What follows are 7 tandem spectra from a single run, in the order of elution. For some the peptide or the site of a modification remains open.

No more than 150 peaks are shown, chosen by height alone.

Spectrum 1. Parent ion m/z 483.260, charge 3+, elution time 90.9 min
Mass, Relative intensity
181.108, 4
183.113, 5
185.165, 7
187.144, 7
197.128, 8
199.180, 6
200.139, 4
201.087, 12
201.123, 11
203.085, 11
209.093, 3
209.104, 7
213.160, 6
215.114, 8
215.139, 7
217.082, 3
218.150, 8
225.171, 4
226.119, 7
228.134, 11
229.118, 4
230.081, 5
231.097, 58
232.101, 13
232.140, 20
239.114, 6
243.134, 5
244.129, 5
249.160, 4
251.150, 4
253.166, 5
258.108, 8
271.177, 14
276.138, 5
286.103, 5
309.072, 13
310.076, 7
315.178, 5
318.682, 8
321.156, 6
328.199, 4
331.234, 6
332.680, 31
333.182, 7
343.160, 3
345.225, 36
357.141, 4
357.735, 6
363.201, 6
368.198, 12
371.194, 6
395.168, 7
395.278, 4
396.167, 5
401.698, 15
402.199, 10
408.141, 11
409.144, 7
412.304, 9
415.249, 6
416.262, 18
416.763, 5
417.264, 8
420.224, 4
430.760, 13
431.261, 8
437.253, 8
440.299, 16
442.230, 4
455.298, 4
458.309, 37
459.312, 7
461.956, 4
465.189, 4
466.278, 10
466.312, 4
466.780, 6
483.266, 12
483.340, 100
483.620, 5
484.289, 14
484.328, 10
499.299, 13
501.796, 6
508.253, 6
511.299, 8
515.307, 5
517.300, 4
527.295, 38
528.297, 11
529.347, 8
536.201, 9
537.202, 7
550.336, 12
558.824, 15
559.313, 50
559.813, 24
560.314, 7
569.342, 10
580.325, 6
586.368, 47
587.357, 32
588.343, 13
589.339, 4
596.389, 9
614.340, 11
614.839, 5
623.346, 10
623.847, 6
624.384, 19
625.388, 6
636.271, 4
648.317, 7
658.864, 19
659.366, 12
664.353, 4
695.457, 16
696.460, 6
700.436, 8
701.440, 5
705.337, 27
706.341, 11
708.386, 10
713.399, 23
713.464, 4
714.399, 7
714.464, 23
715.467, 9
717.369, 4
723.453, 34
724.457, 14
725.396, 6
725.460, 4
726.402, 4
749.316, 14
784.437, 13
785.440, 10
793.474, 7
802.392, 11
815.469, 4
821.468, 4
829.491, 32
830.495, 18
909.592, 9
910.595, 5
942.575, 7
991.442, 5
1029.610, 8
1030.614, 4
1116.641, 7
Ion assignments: 345.225 is y3, 416.262 is y4, 529.347 is y5, 586.368 is y6, 714.464 is y7, 357.735 is y7 2+, 829.491 is y8, 415.249 is y8 2+, 942.575 is y9, 1029.610 is y10, 515.307 is y10 2+, 1116.641 is y11, 558.824 is y11 2+, 623.346 is y12 2+, 658.864 is y13 2+, 203.085 is b2, 271.177 is y2-NH3, 328.199 is y3-NH3, 569.342 is y6-NH3, 614.340 is y12-H2O 2+, 417.264 is y4 iso1, 614.839 is y12-H2O 2+ iso1, 623.847 is y12 2+ iso1, 659.366 is y13 2+ iso1, 715.467 is y7 iso1, 830.495 is y8 iso1, 1030.614 is y10 iso1
Proposed peptide: MAESSIDKGIAGLR
Est. probability: 90%
Theoretical neutral mass: 1446.7501 Da
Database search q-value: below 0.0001
Another precursor seems to contribute: M[+15.9949]KQETDLELLGR [z=3] - 232.140 is y2, 276.138 is b2, 458.309 is y4, 587.357 is y5, 700.436 is y6, 749.316 is b6, 815.469 is y7, 991.442 is b8

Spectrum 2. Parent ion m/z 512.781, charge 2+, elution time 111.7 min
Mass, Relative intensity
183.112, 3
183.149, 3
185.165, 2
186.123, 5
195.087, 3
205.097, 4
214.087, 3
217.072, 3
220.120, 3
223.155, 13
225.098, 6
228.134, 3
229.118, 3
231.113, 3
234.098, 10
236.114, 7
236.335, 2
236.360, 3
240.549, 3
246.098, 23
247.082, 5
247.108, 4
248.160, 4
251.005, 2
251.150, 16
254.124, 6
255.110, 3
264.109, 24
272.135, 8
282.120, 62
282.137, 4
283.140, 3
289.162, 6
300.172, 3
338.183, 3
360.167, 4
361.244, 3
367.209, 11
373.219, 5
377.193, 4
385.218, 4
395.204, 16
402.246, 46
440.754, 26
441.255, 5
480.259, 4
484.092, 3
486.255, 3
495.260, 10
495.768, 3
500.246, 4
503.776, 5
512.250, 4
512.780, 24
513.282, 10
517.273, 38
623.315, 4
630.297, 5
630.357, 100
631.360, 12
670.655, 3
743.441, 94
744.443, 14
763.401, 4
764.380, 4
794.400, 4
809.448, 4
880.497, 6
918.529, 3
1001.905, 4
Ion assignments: 630.357 is y5, 743.441 is y6, 225.098 is b2, 282.120 is b3, 395.204 is b4, 264.109 is b3-H2O, 377.193 is b4-H2O, 254.124 is a3, 367.209 is a4, 503.776 is prec-H2O 2+, 512.780 is prec 2+, 228.134 is internal VQ, 229.118 is internal ID, 513.282 is prec 2+ iso1, 631.360 is y5 iso1, 744.443 is y6 iso1
Proposed peptide: HSGIDVQLR
Est. probability: 65%
Runners-up: none of these 35%

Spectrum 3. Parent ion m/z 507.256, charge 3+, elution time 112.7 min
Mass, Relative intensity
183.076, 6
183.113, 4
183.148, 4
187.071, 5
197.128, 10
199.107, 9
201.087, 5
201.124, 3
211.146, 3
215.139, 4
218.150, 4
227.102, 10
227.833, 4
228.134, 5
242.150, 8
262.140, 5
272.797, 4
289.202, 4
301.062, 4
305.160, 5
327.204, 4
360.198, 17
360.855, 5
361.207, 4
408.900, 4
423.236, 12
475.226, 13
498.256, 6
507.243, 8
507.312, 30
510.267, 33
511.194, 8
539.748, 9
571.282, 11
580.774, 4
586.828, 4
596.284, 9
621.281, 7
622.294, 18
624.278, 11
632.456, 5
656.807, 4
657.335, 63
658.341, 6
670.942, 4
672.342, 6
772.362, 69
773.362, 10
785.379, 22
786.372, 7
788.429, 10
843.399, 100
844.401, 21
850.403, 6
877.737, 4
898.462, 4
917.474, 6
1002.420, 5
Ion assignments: 360.198 is y3, 475.226 is y4, 622.294 is y5, 850.403 is y7, 571.282 is b5, 785.379 is b7, 898.462 is b8
Proposed peptide: ERGEVVDLFDGQR
Est. probability: 99%
Theoretical neutral mass: 1518.7427 Da
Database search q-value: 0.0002
Another precursor seems to contribute: GLADFSTFR [z=2] - 242.150 is b3, 423.236 is y3, 510.267 is y4, 657.335 is y5, 772.362 is y6, 843.399 is y7

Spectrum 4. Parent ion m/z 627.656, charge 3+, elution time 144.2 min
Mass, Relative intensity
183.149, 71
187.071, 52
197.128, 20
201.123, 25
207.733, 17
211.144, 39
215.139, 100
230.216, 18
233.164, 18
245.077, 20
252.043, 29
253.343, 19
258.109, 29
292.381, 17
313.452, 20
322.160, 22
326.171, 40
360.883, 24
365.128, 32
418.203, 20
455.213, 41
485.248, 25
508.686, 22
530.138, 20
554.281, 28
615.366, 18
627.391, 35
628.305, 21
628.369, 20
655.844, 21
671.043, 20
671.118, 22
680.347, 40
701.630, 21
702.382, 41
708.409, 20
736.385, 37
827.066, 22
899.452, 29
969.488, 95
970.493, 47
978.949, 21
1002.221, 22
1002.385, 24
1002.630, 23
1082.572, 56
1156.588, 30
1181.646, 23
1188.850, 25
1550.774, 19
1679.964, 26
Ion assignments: 680.347 is y6, 969.488 is y9, 485.248 is y9 2+, 1082.572 is y10, 1181.646 is y11, 655.844 is y12 2+, 215.139 is a2, 258.109 is internal GEA, 970.493 is y9 iso1
Proposed peptide: EIGEAAEVIAAFHAEAPR
Est. probability: 90%
Theoretical neutral mass: 1879.9428 Da
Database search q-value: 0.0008

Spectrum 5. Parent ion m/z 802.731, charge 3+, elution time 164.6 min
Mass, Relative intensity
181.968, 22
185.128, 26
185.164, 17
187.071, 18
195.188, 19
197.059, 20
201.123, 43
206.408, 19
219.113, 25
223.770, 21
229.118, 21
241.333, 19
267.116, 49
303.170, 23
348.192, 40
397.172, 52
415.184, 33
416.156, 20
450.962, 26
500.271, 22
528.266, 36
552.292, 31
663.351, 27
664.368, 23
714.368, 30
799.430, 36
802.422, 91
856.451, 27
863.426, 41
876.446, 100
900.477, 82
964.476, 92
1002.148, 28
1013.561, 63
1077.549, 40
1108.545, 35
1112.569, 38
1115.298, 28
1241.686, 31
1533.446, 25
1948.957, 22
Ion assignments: 664.368 is y6, 876.446 is y8, 1112.569 is y10, 714.368 is y13 2+, 856.451 is y16 2+, 964.476 is y18 2+, 185.128 is b2, 348.192 is b3, 201.123 is y2-NH3, 500.271 is y5-NH3, 552.292 is internal PAFHV
Proposed peptide: ALYMESIGNPAFHVPDFDAIAK
Est. probability: 90%
Theoretical neutral mass: 2405.1726 Da
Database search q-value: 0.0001
Another precursor seems to contribute: EGIDLLTAEDILM[+15.9949]R [z=2] - 187.071 is b2, 415.184 is b4, 528.266 is b5, 663.351 is y5, 863.426 is y7

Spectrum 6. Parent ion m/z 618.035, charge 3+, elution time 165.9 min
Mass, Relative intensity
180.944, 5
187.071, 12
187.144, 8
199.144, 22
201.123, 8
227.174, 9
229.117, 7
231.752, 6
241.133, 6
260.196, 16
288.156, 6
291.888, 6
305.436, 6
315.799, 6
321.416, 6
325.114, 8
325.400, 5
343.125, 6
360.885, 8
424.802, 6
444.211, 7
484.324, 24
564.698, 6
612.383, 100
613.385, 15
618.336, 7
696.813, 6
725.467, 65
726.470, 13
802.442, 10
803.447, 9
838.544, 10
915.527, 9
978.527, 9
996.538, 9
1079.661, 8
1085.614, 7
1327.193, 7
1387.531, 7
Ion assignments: 484.324 is y4, 612.383 is y6, 725.467 is y7, 838.544 is y8, 199.144 is b2, 1079.661 is y11-H2O, 996.538 is b10-H2O, 201.123 is internal VT, 227.174 is internal IL, 229.117 is internal DL, 444.211 is internal TDLN, 613.385 is y6 iso1, 726.470 is y7 iso1
Proposed peptide: VVTDLNIGTTILGAPIVR
Est. probability: 90%
Theoretical neutral mass: 1851.0829 Da
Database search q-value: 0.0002

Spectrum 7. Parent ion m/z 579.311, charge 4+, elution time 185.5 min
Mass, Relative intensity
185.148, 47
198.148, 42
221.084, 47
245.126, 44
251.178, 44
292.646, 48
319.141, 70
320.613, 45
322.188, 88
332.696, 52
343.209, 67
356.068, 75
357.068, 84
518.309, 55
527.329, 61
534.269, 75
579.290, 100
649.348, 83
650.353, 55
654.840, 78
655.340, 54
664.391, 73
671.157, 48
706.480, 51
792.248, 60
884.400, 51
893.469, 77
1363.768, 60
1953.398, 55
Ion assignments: 343.209 is y3, 527.329 is y5, 664.391 is y6, 332.696 is y6 2+, 654.840 is y11 2+, 322.188 is b3, 518.309 is b5, 649.348 is b6, 893.469 is b8, 245.126 is internal PF, 650.353 is b6 iso1, 655.340 is y11 2+ iso1
Proposed peptide: ALHPVMPFITDEIWHAIAPR
Est. probability: 90%
Theoretical neutral mass: 2313.2092 Da
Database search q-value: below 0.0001

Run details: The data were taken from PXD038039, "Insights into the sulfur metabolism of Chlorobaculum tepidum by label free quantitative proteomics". Organism: Chlorobaculum tepidum TLS. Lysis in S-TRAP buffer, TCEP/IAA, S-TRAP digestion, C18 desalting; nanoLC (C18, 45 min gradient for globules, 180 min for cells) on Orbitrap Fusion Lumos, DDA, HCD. Sample conditions: material: whole cell lysate; time: 40 hours post incubation. Enzyme: trypsin. These are HCD spectra.